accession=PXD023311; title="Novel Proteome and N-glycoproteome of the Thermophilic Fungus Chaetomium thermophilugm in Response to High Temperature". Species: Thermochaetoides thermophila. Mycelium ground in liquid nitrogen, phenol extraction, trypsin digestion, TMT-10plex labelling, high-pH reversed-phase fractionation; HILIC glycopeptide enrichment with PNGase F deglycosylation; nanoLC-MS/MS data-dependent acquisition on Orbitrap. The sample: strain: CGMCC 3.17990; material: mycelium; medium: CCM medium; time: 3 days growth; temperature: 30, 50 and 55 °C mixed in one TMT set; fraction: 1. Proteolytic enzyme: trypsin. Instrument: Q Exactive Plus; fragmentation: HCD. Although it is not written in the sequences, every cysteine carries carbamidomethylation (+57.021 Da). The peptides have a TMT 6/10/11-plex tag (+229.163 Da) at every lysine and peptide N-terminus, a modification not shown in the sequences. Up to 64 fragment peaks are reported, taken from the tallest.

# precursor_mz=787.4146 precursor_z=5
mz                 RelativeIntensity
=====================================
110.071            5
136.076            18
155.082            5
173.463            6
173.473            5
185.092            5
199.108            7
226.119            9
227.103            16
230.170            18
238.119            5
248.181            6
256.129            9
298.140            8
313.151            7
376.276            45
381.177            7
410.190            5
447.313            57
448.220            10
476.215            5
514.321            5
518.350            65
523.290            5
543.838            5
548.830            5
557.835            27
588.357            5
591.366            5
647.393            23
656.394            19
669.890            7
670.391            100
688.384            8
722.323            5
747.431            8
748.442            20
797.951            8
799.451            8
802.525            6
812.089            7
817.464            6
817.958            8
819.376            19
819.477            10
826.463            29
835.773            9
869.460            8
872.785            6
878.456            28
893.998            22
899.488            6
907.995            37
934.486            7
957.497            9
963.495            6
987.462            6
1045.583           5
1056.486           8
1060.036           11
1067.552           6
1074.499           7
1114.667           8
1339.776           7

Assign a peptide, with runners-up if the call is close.
ASGKPAGSPQPGTGYPPGSSHGAQPASPEATEAAK
Posterior probability: 99%
Also possible: none

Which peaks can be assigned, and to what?
- 110.07: imm. H
- 136.08: imm. Y
- 155.08: PG internal
- 185.09: SP internal
- 199.11: PE-CO internal
- 226.12: PQ internal
- 227.10: PE internal
- 230.17: cleaved tag
- 238.12: PGT-H2O internal
- 256.13: PGT internal
- 298.14: PEA internal
- 313.15: SPQ internal
- 376.28: y1
- 447.31: y2
- 476.22: PGTGY internal
- 514.32: b7++
- 518.35: y3
- 523.29: y8++
- 548.83: b8-H2O++
- 557.84: b8++
- 647.39: y4
- 670.39: b10++
- 747.43: b12++
- 748.44: y5
- 797.95: b13++
- 802.53: b4
- 812.09: b22+++
- 817.46: b14-H2O++
- 817.96: b14-NH3++
- 819.48: y6
- 826.46: b14++
- 835.77: b23+++
- 878.46: b24+++
- 899.49: b15-NH3++
- 908.00: b15++
- 963.50: b27+++
- 1045.58: y8
- 1060.04: y20++
- 1114.67: b8
- 1339.78: b10